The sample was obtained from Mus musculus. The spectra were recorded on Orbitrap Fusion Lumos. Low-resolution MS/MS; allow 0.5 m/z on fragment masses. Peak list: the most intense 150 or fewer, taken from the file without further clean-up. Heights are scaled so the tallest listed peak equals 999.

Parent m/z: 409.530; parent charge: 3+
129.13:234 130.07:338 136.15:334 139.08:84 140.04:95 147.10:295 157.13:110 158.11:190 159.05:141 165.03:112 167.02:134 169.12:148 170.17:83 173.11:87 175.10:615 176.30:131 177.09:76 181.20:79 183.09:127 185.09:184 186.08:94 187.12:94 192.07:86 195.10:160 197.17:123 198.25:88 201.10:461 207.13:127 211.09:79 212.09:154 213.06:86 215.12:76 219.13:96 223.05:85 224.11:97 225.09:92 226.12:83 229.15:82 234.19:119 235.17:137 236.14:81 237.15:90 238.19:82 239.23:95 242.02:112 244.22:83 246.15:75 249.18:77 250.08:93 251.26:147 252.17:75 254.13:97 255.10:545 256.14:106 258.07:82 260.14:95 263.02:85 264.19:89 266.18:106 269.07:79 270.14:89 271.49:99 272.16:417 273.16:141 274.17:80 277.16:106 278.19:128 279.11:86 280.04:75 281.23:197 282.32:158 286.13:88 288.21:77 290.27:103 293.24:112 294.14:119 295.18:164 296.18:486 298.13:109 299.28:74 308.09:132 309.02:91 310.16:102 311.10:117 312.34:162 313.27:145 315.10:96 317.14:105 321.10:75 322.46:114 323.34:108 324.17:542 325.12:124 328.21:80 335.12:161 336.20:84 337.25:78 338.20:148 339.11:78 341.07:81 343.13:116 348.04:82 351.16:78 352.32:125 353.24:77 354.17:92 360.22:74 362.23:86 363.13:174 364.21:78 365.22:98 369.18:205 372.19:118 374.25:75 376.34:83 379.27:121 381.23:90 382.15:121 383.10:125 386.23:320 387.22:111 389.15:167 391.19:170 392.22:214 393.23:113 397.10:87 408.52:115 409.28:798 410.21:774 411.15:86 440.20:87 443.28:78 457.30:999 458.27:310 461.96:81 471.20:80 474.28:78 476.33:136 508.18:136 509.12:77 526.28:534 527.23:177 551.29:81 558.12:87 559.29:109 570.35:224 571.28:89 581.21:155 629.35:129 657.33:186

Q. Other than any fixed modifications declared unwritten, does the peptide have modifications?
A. Negative.

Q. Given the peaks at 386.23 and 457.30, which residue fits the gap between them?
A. Spacing 71.07 -> alanine (A), residue mass 71.04.

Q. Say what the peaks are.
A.
m/z 457.30: y4
m/z 175.10: y1
m/z 324.17: b2
m/z 526.28: b4
m/z 296.18: a2
m/z 272.16: y2
m/z 386.23: y3
m/z 458.27: y4 iso1
m/z 570.35: y5
m/z 527.23: b4 iso1
m/z 387.22: y3 iso1
m/z 571.28: y5 iso1
m/z 351.16: y6++
m/z 443.28: y8-H2O++

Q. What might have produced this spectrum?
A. HWSDMLANPR
ID confidence: good, 90%